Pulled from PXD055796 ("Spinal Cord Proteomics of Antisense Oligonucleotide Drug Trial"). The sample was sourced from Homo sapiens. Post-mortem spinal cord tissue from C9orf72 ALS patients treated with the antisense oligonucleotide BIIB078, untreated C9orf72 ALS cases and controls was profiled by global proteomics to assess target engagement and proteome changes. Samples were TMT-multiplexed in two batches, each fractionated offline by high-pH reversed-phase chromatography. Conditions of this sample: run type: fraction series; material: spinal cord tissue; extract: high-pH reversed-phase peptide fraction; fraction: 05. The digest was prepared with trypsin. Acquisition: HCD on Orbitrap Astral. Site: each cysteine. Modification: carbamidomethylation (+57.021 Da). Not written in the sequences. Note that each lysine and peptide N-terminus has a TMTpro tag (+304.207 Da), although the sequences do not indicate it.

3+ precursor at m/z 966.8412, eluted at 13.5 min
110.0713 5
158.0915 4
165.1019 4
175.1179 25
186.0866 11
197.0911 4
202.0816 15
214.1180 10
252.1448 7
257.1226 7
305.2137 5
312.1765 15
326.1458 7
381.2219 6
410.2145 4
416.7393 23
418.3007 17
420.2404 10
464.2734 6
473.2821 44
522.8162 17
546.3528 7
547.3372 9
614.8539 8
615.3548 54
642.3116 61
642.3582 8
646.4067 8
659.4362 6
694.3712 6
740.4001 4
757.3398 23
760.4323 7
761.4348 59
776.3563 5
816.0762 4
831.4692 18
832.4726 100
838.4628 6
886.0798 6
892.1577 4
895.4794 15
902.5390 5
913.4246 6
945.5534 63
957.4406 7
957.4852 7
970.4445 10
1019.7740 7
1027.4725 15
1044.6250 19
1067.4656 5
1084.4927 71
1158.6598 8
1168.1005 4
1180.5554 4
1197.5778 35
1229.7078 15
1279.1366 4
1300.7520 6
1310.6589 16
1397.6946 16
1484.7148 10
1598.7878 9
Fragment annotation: 175.1179 = y1 +R, 312.1765 = y2 +H, 642.3116 = y5 +GCI, 757.3398 = y6 +D, 913.4246 = y8 +GV, 970.4445 = y9 +G, 1027.4725 = y10 +G, 1084.4927 = y11 +G, 1197.5778 = y12 +L, 1310.6589 = y13 +L, 1397.6946 = y14 +S, 1484.7148 = y15 +S, 418.3007 = b1 +L, 547.3372 = b2 +E, 646.4067 = b3 +V, 761.4348 = b4 +D, 832.4726 = b5 +A, 945.5534 = b6 +I, 1044.6250 = b7 +V, 1158.6598 = b8 +N, 1229.7078 = b9 +A, 1300.7520 = b10 +A, 158.0915 = y1-NH3, 1067.4656 = y11-NH3, 1180.5554 = y12-NH3, 186.0866 = internal NA, 202.0816 = internal NS, 214.1180 = internal VN, 257.1226 = internal NAA, 110.0713 = imm H, 305.2137 = intact tag
Proposed peptides:
* LEVDAIVNAANSSLLGGGGVDGCIHR	99%
Modifications: only the fixed ones; Calculated monoisotopic mass: 2897.4990 Da; Error: +1.0 ppm; Matched intensity: 67%; Bond coverage: 22 of 25; From protein: ADP-ribose glycohydrolase MACROD1 (MACROD1, Q9BQ69); Residues: 164-189; Measured neutral mass: 2897.502 Da